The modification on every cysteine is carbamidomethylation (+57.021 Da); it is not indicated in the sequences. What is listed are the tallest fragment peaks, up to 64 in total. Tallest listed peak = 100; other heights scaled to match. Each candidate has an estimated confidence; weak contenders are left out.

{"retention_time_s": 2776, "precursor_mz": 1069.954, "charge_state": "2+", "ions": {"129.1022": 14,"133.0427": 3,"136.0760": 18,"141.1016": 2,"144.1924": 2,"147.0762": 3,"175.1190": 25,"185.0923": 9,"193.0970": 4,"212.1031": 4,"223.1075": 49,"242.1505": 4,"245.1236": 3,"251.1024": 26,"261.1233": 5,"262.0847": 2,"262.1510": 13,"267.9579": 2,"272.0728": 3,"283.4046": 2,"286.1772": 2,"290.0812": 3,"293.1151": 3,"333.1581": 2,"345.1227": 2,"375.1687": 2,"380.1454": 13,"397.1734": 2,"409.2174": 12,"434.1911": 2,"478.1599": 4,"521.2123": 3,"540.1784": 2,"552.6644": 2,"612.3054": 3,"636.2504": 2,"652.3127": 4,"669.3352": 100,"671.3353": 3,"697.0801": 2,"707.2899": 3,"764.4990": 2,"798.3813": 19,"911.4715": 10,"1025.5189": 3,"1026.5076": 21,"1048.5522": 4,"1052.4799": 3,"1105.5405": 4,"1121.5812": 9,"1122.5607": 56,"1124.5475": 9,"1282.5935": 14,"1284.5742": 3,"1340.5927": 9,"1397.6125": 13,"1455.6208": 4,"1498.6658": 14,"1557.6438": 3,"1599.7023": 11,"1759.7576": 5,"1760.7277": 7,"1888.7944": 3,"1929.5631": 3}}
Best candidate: SYECTTDCPNLQ(+0.98)PYFSR (firm, 99%)
Molecular formula: C91H131N23O33S2 | Matched intensity: 75% | Protein's organism: Homo sapiens | Precursor neutral mass: 2137.893 Da
Fragment ions: 175.1190 -> y1 | 262.1510 -> y2 | 409.2174 -> y3 | 669.3352 -> y5 | 798.3813 -> y6 | 911.4715 -> y7 | 1025.5189 -> y8 | 1122.5607 -> y9 | 1282.5935 -> y10 | 1397.6125 -> y11 | 1498.6658 -> y12 | 1599.7023 -> y13 | 1759.7576 -> y14 | 1888.7944 -> y15 | 251.1024 -> b2 | 380.1454 -> b3 | 540.1784 -> b4 | 245.1236 -> y2-NH3 | 652.3127 -> y5-NH3 | 1105.5405 -> y9-NH3 | 223.1075 -> a2 | 212.1031 -> int. PN | 261.1233 -> int. PY | 262.0847 -> int. CT | 272.0728 -> int. EC-H2O | 290.0812 -> int. EC | 293.1151 -> int. YE | 478.1599 -> int. CTTD | 133.0427 -> imm. C(cam) | 136.0760 -> imm. Y

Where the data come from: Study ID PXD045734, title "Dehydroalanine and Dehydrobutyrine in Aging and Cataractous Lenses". The sample was obtained from Homo sapiens. Sample details: material: lens fiber cells; extract: urea-insoluble fraction; lens region: inner nucleus. Cleaved with trypsin. Spectra from Q Exactive, fragmentation method HCD.